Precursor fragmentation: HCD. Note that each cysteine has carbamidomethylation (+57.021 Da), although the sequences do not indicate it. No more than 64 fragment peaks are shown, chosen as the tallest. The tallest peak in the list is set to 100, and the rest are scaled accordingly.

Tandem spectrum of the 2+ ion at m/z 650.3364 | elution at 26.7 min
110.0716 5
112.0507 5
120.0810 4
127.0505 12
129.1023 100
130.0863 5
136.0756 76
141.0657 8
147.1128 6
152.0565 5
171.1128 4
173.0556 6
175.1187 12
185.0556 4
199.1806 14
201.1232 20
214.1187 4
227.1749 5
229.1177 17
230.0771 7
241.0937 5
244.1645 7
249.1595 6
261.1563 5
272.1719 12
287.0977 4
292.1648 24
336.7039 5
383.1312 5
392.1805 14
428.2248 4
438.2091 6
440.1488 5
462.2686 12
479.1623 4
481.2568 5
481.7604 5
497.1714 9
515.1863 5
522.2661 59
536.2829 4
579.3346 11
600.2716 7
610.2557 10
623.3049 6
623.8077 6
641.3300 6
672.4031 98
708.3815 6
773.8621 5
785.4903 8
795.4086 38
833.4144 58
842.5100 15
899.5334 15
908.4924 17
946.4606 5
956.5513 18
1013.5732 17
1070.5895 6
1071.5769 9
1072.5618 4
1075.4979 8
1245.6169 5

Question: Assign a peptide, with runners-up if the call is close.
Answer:
  N[+0.9840]GGGGGGGLPISTVR (0.99)

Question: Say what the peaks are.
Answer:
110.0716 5 n/a
112.0507 5 n/a
120.0810 4 n/a
127.0505 12 n/a
129.1023 100 n/a
130.0863 5 n/a
136.0756 76 n/a
141.0657 8 n/a
147.1128 6 n/a
152.0565 5 n/a
171.1128 4 n/a
173.0556 6 b2
175.1187 12 y1
185.0556 4 n/a
199.1806 14 n/a
201.1232 20 n/a
214.1187 4 n/a
227.1749 5 n/a
229.1177 17 n/a
230.0771 7 b3
241.0937 5 n/a
244.1645 7 n/a
249.1595 6 n/a
261.1563 5 n/a
272.1719 12 n/a
287.0977 4 b4
292.1648 24 n/a
336.7039 5 n/a
383.1312 5 b6-H2O
392.1805 14 n/a
428.2248 4 n/a
438.2091 6 n/a
440.1488 5 b7-H2O
462.2686 12 y4
479.1623 4 n/a
481.2568 5 n/a
481.7604 5 n/a
497.1714 9 b8-H2O
515.1863 5 b8
522.2661 59 n/a
536.2829 4 n/a
579.3346 11 n/a
600.2716 7 n/a
610.2557 10 b9-H2O
623.3049 6 n/a
623.8077 6 n/a
641.3300 6 parent-H2O(2+)
672.4031 98 y6
708.3815 6 n/a
773.8621 5 n/a
785.4903 8 y7
795.4086 38 n/a
833.4144 58 n/a
842.5100 15 y8
899.5334 15 y9
908.4924 17 n/a
946.4606 5 n/a
956.5513 18 y10
1013.5732 17 y11
1070.5895 6 y12
1071.5769 9 n/a
1072.5618 4 n/a
1075.4979 8 n/a
1245.6169 5 n/a

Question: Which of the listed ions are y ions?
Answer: y1, y4, y6, y7, y8, y9, y10, y11 and y12.

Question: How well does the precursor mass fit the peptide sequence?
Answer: The theoretical value, m/z 650.3362, yields a relative error of +0.3 ppm.

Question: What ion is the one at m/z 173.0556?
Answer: The peak at m/z 173.0556 is b2: the first 2 residues (NG), charge 1+.

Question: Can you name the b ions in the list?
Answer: b2, b3, b4 and b8.